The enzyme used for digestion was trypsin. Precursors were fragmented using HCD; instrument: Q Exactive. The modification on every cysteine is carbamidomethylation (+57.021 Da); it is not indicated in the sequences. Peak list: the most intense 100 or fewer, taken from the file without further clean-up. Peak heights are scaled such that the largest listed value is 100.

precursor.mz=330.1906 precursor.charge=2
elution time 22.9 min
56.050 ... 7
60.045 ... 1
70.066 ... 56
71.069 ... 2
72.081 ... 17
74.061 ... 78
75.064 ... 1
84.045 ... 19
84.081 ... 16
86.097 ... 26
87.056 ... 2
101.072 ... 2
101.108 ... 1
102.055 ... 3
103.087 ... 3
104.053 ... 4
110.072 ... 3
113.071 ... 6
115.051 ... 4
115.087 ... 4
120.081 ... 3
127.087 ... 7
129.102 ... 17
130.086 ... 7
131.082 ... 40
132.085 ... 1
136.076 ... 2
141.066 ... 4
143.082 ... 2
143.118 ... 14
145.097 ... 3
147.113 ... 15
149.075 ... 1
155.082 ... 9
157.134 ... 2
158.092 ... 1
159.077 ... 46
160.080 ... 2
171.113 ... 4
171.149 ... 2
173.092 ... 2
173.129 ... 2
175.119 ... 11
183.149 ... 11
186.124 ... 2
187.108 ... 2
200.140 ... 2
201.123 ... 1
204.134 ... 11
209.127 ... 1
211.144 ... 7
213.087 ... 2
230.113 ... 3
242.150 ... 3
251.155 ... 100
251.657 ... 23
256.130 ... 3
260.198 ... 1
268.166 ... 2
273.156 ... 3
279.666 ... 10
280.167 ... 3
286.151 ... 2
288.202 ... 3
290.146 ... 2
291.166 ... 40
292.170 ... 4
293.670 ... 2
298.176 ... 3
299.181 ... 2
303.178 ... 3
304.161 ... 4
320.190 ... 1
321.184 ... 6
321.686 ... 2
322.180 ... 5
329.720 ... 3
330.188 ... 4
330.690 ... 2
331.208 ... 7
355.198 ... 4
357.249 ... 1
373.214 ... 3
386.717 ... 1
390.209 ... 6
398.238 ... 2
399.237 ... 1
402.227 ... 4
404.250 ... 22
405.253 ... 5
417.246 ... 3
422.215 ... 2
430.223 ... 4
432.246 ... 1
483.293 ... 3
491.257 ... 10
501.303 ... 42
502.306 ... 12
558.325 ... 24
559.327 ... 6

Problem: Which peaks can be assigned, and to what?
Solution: 147.113 = y1 +K, 204.134 = y2 +G, 291.166 = y3 +S, 404.250 = y4 +L, 501.303 = y5 +P, 251.155 = y5++, 558.325 = y6 +G, 279.666 = y6++, 159.077 = b2 +TG, 256.130 = b3 +P, 129.102 = y1-H2O, 130.086 = y1-NH3, 186.124 = y2-H2O, 187.108 = y2-NH3, 273.156 = y3-H2O, 483.293 = y5-H2O, 242.150 = y5-H2O++, 141.066 = b2-H2O, 74.061 = a1, 131.082 = a2, 321.184 = p-H2O++, 330.188 = p++, 127.087 = internal-GP-CO, 155.082 = internal-GP, 173.129 = internal-LS-CO, 183.149 = internal-PL-CO, 201.123 = internal-LS, 211.144 = internal-PL, 268.166 = internal-GPL, 280.167 = internal-PLS-H2O, 298.176 = internal-PLS, 355.198 = internal-GPLS, 60.045 = S immonium, 70.066 = P immonium, 84.081 = K-NH3 immonium, 86.097 = L/I immonium, 101.108 = K immonium, 71.069 = P immonium isotope, 75.064 = a1 isotope, 132.085 = a2 isotope, 160.080 = b2 isotope, 251.657 = y5++ isotope, 292.170 = y3 isotope, 299.181 = internal-PLS isotope, 321.686 = p-H2O++ isotope, 330.690 = p++ isotope, 405.253 = y4 isotope, 502.306 = y5 isotope, 559.327 = y6 isotope

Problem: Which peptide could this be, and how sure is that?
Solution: TGPLSGK - almost certain, 99%

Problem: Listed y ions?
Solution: y1, y2, y3, y4, y5 and y6.

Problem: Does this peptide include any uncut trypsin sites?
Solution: Missed sites: 0.

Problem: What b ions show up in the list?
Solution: b2 and b3.